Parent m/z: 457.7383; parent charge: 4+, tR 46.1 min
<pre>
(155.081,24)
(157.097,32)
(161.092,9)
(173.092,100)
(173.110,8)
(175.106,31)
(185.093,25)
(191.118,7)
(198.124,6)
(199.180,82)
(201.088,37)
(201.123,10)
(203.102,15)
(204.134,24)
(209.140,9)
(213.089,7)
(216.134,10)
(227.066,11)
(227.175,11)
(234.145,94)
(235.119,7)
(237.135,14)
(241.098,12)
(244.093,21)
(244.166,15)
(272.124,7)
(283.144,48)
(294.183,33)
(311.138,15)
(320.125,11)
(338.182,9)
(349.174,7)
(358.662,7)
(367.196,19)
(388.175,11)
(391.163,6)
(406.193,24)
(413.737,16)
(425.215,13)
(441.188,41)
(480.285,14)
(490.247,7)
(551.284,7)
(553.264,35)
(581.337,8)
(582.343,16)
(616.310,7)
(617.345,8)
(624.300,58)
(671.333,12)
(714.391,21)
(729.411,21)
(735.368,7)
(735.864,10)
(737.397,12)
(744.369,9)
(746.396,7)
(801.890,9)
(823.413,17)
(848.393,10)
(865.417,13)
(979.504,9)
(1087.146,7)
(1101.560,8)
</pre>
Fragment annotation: 234.145 -> y2 | 349.174 -> y3 | 406.193 -> y4 | 553.264 -> y5 | 624.300 -> y6 | 737.397 -> y7 | 979.504 -> y9 | 227.175 -> b2 | 425.215 -> b7++ | 216.134 -> y2-H2O | 388.175 -> y4-H2O | 671.333 -> y12-NH3++ | 735.368 -> y13-NH3++ | 199.180 -> a2 | 320.125 -> internal FGD | 391.163 -> internal AFGD | 735.864 -> y13-NH3++ 13C
Interpretation: LIDQQNHNKIAFGDSK
Chance of being right: 0.99
Lower-ranked matches: -
PTMs: none | Monoisotopic mass: 1826.9275 Da | Backbone bonds with an ion: 8 of 15

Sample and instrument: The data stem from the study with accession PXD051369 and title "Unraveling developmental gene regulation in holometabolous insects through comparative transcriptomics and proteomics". The biological material was derived from Bombyx mori. Experimental condition: material: whole animal; time: egg, freshly laid (white); stage: egg. Digestion enzyme: trypsin. For these measurements the instrument was Orbitrap Exploris 480 and fragmentation was done by HCD.